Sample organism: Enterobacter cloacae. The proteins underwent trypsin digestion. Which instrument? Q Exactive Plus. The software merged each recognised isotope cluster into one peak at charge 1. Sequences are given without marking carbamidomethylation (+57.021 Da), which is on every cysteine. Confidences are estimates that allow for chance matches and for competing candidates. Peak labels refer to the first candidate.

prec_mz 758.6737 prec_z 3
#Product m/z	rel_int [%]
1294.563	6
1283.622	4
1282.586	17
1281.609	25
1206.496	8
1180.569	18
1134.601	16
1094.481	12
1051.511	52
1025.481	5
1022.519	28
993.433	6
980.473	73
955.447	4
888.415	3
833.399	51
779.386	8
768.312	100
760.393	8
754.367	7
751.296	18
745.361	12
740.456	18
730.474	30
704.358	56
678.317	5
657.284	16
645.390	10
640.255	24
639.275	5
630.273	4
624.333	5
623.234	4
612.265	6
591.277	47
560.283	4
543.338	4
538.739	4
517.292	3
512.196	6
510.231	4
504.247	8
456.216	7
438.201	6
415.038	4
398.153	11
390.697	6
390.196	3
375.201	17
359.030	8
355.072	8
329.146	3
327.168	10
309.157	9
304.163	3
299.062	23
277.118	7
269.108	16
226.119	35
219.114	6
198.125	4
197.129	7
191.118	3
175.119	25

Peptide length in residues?
It contains 19 residues.

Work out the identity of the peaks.
175.119 → y1+
191.118 → int AF-CO
198.125 → int QP-CO
219.114 → int AF
226.119 → int QP
269.108 → b2+
277.118 → int FE
304.163 → y2+
309.157 → int PQT-H2O
327.168 → int PQT
375.201 → y3+
398.153 → b3+
504.247 → y4+
512.196 → b4+
538.739 → b9-H2O++
591.277 → y5+
612.265 → b10++
623.234 → b5-NH3+
639.275 → b11-NH3++
640.255 → b5+
704.358 → y6+
745.361 → y13-NH3++
751.296 → b6-NH3+
768.312 → b6+
833.399 → y7+
980.473 → y8+
993.433 → b8+
1051.511 → y9+
1094.481 → b9+
1180.569 → y10+
1206.496 → b10-NH3+
1281.609 → y11+
1294.563 → b11+

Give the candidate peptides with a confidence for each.
MHENQQPQTEAFELSEAER (firm)

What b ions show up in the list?
b2, b3, b4, b5, b6, b8, b9, b10 and b11.

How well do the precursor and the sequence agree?
m/z calculated: 758.6746. Resulting error: -1.1 ppm.

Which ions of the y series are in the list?
y1, y2, y3, y4, y5, y6, y7, y8, y9, y10 and y11.

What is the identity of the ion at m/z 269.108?
m/z 269.108 is identified as b2+, representing the first 2 residues (MH), charge 1+.